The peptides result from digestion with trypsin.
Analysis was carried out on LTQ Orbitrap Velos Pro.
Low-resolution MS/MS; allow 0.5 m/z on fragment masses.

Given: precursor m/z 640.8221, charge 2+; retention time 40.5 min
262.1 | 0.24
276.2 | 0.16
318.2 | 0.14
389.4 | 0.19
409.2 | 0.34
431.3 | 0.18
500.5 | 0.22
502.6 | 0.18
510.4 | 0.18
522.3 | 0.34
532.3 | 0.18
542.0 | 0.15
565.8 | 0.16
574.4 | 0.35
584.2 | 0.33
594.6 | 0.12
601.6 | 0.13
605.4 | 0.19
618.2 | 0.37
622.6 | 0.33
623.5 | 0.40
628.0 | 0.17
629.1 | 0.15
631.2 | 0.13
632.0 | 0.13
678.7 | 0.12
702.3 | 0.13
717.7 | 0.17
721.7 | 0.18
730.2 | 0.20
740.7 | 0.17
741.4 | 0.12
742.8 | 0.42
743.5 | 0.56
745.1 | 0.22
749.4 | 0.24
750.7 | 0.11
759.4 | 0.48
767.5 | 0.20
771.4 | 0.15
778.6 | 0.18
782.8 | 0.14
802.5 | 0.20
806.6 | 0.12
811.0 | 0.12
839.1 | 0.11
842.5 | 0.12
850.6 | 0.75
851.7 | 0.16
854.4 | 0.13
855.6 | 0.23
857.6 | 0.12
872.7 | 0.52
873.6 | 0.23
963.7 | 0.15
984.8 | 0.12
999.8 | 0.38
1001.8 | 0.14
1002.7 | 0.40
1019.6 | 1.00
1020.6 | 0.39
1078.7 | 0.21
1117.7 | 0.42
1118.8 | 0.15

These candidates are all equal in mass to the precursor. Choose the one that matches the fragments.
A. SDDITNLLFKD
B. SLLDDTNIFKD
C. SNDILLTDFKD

(A)
Matched b and y ion counts: 14 for A, 8 for B and 6 for C.

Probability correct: 99%
Peaks accounted for:
ion	m/z
b9	1019.6
y7	850.6
b8	872.7
b7	759.4
b9 isotope	1020.6
b10++	574.4
y3	409.2
y4	522.3
y2	262.1
y6	749.4
b8-NH3	855.6
b8 isotope	873.6
y9	1078.7
b5	532.3
b4	431.3
y7 isotope	851.7
y8	963.7
b3	318.2
prec-H2O++	632.0